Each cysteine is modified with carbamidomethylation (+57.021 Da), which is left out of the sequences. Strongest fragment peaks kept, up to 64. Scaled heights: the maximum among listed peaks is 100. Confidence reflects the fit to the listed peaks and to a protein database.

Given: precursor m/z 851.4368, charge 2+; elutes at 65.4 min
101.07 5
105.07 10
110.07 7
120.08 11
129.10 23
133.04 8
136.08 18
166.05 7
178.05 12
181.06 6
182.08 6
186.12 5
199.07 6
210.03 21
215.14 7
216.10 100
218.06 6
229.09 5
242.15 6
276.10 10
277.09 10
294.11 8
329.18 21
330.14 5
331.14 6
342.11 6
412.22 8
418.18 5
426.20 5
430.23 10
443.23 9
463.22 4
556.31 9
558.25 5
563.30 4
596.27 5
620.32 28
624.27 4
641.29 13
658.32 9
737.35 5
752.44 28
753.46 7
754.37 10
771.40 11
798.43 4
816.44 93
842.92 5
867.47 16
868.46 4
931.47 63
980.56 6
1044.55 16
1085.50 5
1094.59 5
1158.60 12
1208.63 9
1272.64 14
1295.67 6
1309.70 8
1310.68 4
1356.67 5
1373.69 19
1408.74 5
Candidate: SQITNNIDPVGRIQM(ox)
Reliability: 0.99
PTMs: oxidation on M15
Protein: Guanine nucleotide-binding protein G(I)/G(S)/G(T) subunit beta-1 (GNB1, P62873)
Organism: Homo sapiens
Measured neutral mass: 1700.859 Da
Peak assignments:
mz,ion
101.07,immonium Q
166.05,y1
199.07,b2-NH3
215.14,internal-IT
216.10,b2
229.09,internal-NN
242.15,internal-QI
276.10,y2-H2O
277.09,y2-NH3
294.11,y2
329.18,b3
330.14,internal-TNN
412.22,b4-H2O
430.23,b4
443.23,internal-ITNN
563.30,y4
620.32,y5
641.29,b6-NH3
658.32,b6
752.44,y7-CH4SO
754.37,b7-NH3
771.40,b7
816.44,y7
842.92,parent-NH3++
867.47,y8-CH4SO
931.47,y8
980.56,y9-CH4SO
1044.55,y9
1094.59,y10-CH4SO
1158.60,y10
1272.64,y11
1295.67,b12
1356.67,y12-NH3
1373.69,y12

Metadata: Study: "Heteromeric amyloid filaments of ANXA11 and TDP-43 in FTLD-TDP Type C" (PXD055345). The sample derives from Homo sapiens. Sarkosyl-insoluble filaments, HFIP disassembly, urea, reduction/alkylation, chymotrypsin digestion, STAGE-tip fractionation (5-60% MeCN), nanoLC C18, Q Exactive Plus, DDA top15. Recorded for this sample: material: prefrontal cortex, sarkosyl-insoluble filament extract; clinical group: FTLD-TDP type C; extract: sarkosyl-insoluble, chymotrypsin digest; fraction: 3. Enzyme: chymotrypsin. Fragmentation by HCD; spectra measured on Q Exactive Plus.